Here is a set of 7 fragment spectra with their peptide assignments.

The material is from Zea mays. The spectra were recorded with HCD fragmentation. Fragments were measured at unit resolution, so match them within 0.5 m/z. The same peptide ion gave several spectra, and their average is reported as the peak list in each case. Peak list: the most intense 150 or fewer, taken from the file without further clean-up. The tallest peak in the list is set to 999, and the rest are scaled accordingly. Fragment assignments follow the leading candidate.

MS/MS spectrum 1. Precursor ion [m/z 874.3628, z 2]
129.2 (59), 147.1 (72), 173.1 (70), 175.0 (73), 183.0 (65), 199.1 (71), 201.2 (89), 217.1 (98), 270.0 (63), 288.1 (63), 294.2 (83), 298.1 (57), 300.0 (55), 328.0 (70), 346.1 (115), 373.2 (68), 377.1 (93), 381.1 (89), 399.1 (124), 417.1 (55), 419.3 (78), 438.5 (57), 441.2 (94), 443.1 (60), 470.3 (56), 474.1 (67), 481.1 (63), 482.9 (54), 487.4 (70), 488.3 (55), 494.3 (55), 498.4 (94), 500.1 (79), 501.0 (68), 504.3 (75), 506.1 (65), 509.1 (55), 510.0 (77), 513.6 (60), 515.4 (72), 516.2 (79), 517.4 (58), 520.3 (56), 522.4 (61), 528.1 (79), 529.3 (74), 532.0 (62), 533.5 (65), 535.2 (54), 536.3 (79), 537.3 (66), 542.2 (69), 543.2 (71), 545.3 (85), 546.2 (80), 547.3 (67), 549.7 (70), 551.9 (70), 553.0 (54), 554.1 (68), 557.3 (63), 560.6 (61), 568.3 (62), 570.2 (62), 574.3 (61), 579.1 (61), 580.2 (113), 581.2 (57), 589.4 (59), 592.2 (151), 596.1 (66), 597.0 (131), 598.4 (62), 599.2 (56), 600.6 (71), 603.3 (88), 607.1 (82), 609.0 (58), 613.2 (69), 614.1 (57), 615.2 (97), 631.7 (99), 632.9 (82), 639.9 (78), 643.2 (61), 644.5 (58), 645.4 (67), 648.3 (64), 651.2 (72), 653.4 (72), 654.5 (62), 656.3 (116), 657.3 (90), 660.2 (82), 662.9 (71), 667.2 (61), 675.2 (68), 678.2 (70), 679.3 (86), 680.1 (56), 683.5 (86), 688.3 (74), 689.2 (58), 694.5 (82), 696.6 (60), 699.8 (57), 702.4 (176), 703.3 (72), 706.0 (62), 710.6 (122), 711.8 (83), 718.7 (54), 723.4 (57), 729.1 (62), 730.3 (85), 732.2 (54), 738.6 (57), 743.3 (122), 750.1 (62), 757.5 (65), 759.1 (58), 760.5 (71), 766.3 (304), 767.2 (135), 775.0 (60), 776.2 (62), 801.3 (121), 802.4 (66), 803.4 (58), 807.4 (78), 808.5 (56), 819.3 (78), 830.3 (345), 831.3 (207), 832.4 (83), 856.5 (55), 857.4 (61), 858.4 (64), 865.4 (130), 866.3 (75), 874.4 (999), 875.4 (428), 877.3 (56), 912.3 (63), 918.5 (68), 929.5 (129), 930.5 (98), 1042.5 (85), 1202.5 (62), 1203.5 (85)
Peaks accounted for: y1 147.1; y2 294.2; y3 441.2; y5 656.3; y6 743.3; y7 830.3; y8 929.5; y9 1042.5; y10 1202.5; b2 201.2; b3 288.1; b4 417.1; b5 546.2; b7 819.3; b2-18 183.0; b4-18 399.1; b7-18 801.3; a2 173.1; prec-18^2 865.4; b7-18 M+1 802.4; y7 M+1 831.3; y8 M+1 930.5
Proposed peptide: EASEEC[Carbamidomethyl]LVSSSQM[Oxidation]M[Oxidation]K
ID confidence: 0.99

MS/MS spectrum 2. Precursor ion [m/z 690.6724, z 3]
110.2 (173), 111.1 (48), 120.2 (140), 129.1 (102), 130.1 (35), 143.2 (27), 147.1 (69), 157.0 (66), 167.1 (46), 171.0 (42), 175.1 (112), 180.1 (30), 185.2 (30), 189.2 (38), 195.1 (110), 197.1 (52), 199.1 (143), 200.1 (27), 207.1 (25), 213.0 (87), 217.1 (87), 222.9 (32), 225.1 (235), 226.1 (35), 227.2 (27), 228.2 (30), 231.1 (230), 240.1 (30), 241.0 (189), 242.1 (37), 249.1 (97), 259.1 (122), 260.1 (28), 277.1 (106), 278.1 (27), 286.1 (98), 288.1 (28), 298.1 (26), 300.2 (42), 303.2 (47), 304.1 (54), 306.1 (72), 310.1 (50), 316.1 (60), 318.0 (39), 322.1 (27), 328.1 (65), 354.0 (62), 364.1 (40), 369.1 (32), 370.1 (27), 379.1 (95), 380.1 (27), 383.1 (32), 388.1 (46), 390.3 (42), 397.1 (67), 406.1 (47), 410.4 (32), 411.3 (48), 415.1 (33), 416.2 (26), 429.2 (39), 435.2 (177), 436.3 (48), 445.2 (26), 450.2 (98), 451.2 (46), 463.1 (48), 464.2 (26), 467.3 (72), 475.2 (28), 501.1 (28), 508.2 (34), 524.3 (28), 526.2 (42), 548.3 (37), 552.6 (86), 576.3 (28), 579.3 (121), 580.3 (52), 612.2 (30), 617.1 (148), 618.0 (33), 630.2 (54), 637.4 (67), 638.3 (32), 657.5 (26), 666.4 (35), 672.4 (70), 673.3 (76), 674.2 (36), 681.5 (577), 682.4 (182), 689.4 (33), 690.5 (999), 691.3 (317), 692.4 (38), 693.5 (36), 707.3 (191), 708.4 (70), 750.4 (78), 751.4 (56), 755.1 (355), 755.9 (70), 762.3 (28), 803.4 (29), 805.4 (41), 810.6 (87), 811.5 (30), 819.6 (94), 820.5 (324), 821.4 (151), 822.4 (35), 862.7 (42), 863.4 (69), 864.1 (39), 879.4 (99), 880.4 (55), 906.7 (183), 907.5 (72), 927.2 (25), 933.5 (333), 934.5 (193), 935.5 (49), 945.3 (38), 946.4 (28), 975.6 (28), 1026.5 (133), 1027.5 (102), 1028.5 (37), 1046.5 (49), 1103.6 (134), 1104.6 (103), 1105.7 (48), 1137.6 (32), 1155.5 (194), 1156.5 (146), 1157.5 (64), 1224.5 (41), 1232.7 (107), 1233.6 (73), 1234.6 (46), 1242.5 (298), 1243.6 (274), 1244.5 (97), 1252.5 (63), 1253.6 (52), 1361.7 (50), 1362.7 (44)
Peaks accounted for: y1 147.1; y2 303.2; y3 450.2; y4 579.3; y5 707.3; y6 820.5; y7 933.5; y7^2 467.3; y8 1046.5; y9 1103.6; y9^2 552.6; y10 1232.7; y11 1361.7; y11^2 681.5; y12^2 755.1; y13^2 819.6; y14^2 863.4; y15^2 906.7; b2 259.1; b10 1137.6; y1-18 129.1; y2-17 286.1; b2-18 241.0; b3-18 328.1; b4-18 415.1; a2 231.1; a3 318.0; y13-18^2 or b14^2 810.6; imm(F) 120.2; y4 M+1 580.3; y5 M+1 708.4; y6 M+1 821.4; y7 M+1 934.5; y9 M+1 1104.6; y10 M+1 1233.6; y11 M+1 1362.7
Proposed peptide: EESSEFEEGIILQEFRK
ID confidence: 0.99

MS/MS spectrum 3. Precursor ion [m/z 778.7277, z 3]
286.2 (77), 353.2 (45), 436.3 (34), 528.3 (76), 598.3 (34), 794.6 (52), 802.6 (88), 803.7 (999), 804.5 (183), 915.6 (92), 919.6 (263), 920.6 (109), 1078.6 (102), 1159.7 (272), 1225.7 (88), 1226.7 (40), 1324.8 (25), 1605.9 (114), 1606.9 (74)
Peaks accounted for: y7 802.6; y8 915.6; y9 1078.6; y10 1225.7; y11 1324.8; y14 1605.9; y14^2 803.7; b3 286.2; y11-18^3 436.3; y14-18^2 794.6; b5-17 528.3; b6-18 598.3; y10 M+1 1226.7; y14 M+1 1606.9
Proposed peptide: EVGVC[Carbamidomethyl]AIPPSVFYLDPEEGKK
ID confidence: 0.90

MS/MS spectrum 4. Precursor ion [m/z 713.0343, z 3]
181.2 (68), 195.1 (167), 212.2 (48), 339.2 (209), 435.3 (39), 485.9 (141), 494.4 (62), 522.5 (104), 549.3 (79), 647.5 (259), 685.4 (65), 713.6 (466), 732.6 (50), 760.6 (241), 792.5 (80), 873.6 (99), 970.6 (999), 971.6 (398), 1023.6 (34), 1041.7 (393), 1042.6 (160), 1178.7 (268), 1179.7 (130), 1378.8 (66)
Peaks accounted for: y6 647.5; y7 760.6; y8 873.6; y9 970.6; y9^2 485.9; y10 1041.7; y11 1178.7; y13 1378.8; y10-18 1023.6; y9 M+1 971.6; y10 M+1 1042.6; y11 M+1 1179.7
Proposed peptide: ETGNNSGVSIHAPLLVESGQK
ID confidence: 0.90

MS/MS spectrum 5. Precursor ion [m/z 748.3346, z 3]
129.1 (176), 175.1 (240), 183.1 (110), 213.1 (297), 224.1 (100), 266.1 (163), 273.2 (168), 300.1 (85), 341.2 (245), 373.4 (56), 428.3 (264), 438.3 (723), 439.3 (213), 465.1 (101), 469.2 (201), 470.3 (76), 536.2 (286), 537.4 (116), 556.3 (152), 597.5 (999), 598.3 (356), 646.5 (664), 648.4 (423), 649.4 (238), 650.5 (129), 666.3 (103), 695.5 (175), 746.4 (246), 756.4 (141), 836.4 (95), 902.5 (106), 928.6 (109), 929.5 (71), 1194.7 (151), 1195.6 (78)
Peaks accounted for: y1 175.1; y4 536.2; y13^2 695.5; y3-98 341.2; y4-98 438.3; y6-98 648.4; y12-98 1194.7; b8-18 836.4; y13-98^2 or y12^2 646.5; y4 M+1 537.4
Proposed peptide: AVSPDQQQPPAGPGS[Phospho]PLPS[Phospho]PR
ID confidence: 0.99

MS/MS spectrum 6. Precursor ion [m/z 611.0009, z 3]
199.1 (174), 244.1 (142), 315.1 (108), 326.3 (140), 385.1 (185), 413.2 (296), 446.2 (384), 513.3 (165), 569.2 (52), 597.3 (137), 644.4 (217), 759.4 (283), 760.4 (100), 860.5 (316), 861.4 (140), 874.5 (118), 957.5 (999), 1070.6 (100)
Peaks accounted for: y4 446.2; y6 644.4; y7 759.4; y8 860.5; y9 957.5; y10 1070.6; b3 315.1; b8 874.5; y2-18 244.1; b6-17 597.3; y7 M+1 760.4; y8 M+1 861.4
Proposed peptide: EKGVSLM[Oxidation]LPTDVVIADK
ID confidence: 0.90

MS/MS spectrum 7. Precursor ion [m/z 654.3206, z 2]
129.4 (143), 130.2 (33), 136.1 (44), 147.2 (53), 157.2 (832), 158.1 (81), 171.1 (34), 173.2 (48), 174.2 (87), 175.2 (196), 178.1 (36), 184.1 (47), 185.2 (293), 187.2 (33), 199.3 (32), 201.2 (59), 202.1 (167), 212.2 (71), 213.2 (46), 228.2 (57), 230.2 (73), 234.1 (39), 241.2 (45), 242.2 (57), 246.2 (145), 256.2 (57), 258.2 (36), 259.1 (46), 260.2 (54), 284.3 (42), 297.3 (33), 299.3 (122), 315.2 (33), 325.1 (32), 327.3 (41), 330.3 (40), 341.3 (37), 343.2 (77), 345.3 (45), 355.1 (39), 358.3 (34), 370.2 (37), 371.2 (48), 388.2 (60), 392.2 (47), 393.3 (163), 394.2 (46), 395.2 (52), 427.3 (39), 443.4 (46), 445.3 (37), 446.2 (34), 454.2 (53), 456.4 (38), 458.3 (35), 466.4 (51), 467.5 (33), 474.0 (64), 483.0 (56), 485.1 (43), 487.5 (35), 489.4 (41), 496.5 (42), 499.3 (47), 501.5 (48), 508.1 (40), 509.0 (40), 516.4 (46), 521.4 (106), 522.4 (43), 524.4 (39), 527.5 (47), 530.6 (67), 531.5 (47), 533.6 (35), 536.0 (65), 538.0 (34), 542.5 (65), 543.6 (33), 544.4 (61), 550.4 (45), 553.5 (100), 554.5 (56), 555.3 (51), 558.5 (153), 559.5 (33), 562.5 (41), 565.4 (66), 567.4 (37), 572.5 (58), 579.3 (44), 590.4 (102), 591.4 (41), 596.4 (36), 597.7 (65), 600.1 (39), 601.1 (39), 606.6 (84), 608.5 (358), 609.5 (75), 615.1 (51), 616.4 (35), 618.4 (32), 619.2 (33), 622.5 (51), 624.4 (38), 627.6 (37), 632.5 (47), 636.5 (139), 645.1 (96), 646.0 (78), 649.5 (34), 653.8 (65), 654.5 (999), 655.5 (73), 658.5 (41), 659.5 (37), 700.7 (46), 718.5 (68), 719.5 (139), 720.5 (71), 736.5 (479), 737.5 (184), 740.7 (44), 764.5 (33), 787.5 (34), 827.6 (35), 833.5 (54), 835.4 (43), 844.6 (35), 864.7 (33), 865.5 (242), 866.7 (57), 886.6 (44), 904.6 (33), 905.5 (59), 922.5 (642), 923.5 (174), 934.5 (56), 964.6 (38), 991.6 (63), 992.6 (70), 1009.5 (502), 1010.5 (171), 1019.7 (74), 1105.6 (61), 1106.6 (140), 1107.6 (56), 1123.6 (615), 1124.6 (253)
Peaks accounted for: y1 175.2; y2 246.2; y3 393.3; y4 521.4; y5 608.5; y6 736.5; y7 865.5; y8 922.5; y9 1009.5; y10 1123.6; b2 185.2; b3 299.3; b5 443.4; b8 787.5; y2-18 228.2; y5-18 590.4; y6-18 718.5; y6-17 719.5; y9-17 992.6; y10-17 1106.6; y10-18^2 553.5; a2 157.2; a4 358.3; y3 M+1 394.2; y4 M+1 522.4; y5 M+1 609.5; y6-17 M+1 720.5; y6 M+1 737.5; y7 M+1 866.7; y8 M+1 923.5; y9 M+1 1010.5; y10-17 M+1 1107.6; y10 M+1 1124.6
Proposed peptide: AINSGEQSQFAR
ID confidence: 0.99